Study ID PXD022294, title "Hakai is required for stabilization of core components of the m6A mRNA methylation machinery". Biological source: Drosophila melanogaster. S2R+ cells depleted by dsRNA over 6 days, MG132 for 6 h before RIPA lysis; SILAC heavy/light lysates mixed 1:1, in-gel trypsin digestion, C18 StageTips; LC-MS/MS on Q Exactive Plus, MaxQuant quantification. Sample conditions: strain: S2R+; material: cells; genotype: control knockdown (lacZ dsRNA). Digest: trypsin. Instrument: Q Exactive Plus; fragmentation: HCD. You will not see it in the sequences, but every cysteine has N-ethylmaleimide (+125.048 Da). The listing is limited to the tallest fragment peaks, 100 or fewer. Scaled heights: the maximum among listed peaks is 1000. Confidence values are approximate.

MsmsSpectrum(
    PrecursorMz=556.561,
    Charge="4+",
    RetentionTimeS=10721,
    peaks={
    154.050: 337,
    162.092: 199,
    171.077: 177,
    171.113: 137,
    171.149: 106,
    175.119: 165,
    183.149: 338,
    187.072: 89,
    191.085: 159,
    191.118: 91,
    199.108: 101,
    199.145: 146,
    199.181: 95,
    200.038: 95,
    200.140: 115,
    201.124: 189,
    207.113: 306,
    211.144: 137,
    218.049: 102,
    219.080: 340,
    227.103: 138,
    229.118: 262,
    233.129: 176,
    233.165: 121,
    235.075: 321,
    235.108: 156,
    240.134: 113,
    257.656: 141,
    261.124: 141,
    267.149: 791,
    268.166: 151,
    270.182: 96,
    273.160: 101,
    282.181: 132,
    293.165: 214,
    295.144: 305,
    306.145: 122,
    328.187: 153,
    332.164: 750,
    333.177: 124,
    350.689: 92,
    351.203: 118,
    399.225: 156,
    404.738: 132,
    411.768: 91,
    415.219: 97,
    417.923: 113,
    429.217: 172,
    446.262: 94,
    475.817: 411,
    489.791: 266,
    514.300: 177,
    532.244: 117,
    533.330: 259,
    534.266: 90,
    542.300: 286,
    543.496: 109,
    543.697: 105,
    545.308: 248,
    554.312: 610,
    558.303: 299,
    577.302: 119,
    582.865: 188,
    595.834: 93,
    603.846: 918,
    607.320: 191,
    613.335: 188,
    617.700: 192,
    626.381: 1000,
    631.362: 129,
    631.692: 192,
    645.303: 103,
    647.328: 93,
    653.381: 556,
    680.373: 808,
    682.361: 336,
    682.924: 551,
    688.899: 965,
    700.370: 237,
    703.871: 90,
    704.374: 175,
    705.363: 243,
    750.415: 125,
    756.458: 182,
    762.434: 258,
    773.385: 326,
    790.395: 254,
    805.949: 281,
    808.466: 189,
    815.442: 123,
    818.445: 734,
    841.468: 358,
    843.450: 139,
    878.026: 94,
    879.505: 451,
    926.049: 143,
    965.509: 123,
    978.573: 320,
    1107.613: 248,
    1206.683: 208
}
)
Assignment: M[+15.9949]ALPIASFAVVEVAKPHLGEK (confident)
PTMs: oxidation on M1 | Observed mass: 2222.215 Da
Assigned peaks: internal AV = 171.113; internal VV-CO = 171.149; internal LP-CO = 183.149; internal GE = 187.072; a2 = 191.085; internal VV = 199.145; internal AK = 200.140; internal VE-CO = 201.124; internal SF-CO = 207.113; internal LP = 211.144; b2 = 219.080; internal VE = 229.118; internal SF = 235.108; b3-CH4SO = 268.166; internal AVV = 270.182; internal ALP = 282.181; internal ASF = 306.145; internal VVE = 328.187; b3 = 332.164; y3 = 333.177; internal AVVE = 399.225; y7²⁺ = 404.738; b4 = 429.217; y4 = 446.262; y9²⁺ = 489.791; internal PHLGE = 534.266; b5 = 542.300; y10-H2O²⁺ = 545.308; y10²⁺ = 554.312; y11²⁺ = 603.846; b6 = 613.335; y18³⁺ = 631.362; y18³⁺ 13C = 631.692; y12²⁺ = 653.381; y6 = 680.373; b7-H2O = 682.361; y13²⁺ = 688.899; b7 = 700.370; y14²⁺ = 762.434; y15²⁺ = 805.949; y7 = 808.466; y16²⁺ = 841.468; y8 = 879.505; y9 = 978.573; y10 = 1107.613; y11 = 1206.683